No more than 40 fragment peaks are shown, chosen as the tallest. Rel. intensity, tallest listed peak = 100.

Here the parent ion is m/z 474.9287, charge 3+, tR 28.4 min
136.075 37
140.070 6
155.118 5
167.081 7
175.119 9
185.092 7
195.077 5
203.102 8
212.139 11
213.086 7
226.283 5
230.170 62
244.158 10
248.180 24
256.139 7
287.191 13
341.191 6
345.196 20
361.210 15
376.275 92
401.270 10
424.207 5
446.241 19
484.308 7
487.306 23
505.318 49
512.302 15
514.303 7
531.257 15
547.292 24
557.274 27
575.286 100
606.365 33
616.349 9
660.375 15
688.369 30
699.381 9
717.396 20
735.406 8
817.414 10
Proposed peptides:
1. [TMT6plex]-DETLETEK[TMT6plex] (confidence 98%)
Modified residues: a TMT 6/10/11-plex tag on the N-terminus and a TMT 6/10/11-plex tag on K8
Precursor mass error: -0.9 ppm
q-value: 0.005
Protein: Alpha-centractin (ACTR1A, P61163)
Residues: 231-238
Measured neutral mass: 1421.764 Da
Order not fixed by the main ion series: E2-T3
Assignments:
- cleaved tag, 230.170
- y2-H2O(2+), 244.158
- b1, 345.196
- y1, 376.275
- a2, 446.241
- y2-H2O, 487.306
- y2, 505.318
- a3, 547.292
- b3-H2O, 557.274
- b3, 575.286
- y3, 606.365
- a4, 660.375
- b4, 688.369
- y4-H2O, 717.396
- y4, 735.406
- b5, 817.414

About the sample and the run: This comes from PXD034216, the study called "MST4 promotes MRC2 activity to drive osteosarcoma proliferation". Sample organism: Homo sapiens. Experimental condition: strain: SaOS-2; material: osteosarcoma cells; tmt mix: MST4 overexpression and empty vector control, three replicates each. The protease here was trypsin. Spectra were recorded on Orbitrap Fusion using HCD fragmentation.